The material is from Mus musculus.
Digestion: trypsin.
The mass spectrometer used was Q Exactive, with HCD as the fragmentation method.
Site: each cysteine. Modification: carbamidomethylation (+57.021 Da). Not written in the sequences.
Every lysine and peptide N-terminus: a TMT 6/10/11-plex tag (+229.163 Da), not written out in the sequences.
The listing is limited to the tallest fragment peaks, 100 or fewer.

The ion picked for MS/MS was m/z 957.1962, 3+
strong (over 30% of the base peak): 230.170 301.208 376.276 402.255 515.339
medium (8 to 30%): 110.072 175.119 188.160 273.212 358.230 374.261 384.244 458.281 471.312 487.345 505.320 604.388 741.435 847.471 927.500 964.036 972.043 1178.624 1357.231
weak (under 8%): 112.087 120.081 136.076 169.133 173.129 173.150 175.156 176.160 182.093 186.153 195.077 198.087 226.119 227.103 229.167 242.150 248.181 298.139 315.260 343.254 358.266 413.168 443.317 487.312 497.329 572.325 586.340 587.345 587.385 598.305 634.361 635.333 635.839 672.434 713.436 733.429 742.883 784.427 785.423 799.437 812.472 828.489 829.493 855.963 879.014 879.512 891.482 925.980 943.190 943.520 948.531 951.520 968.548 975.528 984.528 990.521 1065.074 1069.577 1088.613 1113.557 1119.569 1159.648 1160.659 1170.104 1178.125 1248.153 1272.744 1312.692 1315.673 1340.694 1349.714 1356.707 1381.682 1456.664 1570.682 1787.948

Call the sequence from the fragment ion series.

Precursor record: m/z 957.1962 | charge 3+ | neutral mass 2868.567 Da.

y series, C-terminal residue first, counted from water plus a proton (19.018):
y1 376.276: +357.258 = K(+229.16)
y2 505.320: +129.044 = E
y3 604.388: +99.068 = V
y4 733.429: +129.041 = E
y5 847.471: +114.042 = N
y6 975.528: +128.057 = Q
y7 1088.613: +113.085 = L/I
y8 1159.648: +71.035 = A
y9 1272.744: +113.096 = L/I
Subtracting the last y ion from MH+: 1596.83 = a stretch that the mass alone does not identify

b ladder from the N-terminus, baseline proton = 1.007:
b1 301.208: +300.201 = A with the terminal +229.16
b2 402.255: +101.047 = T
b3 515.339: +113.084 = L/I
b5 741.435: +226.096 = possibly E + P (order not shown)
b6 812.472: +71.037 = A
b7 927.500: +115.028 = D
b8 984.528: +57.028 = G
b9 1113.557: +129.029 = E

b 1113.557 plus y 1272.744 differs from the neutral mass plus two protons by 484.28 = a stretch that the mass alone does not identify

From these steps alone: ATL[gap 226.096]ADGE[gap 484.28]LALQNEVEK. Any L could be I.

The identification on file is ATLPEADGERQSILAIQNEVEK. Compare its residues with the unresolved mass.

The gap of 226.096 is PE, calculated 226.095.
The gap of 484.28 is RQSI, calculated 484.276.
Total: 2868.560 Da calculated, 2868.567 Da from the precursor.

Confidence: near certain, 99%
Ion assignments: 112.087 Imm-R-NH3; 227.103 int. PE; 230.170 tag ion; 242.150 int. IQ; 273.212 a1; 298.139 int. PEA; 301.208 b1; 358.266 y1-H2O; 374.261 a2; 376.276 y1; 384.244 b2-H2O; 402.255 b2; 413.168 int. PEAD; 487.312 y2-H2O; 487.345 a3; 497.329 b3-H2O; 505.320 y2; 515.339 b3; 604.388 y3; 635.333 b10++; 713.436 a5; 733.429 y4; 741.435 b5; 742.883 b12++; 812.472 b6; 847.471 y5; 855.963 b14++; 879.014 y13++; 891.482 b15++; 927.500 b7; 943.520 y14++; 951.520 precursor-NH3+++; 972.043 y15++; 975.528 y6; 984.528 b8; 1065.074 y17++; 1088.613 y7; 1113.557 b9; 1159.648 y8; 1178.125 y19++; 1178.624 y19++ M+1; 1272.744 y9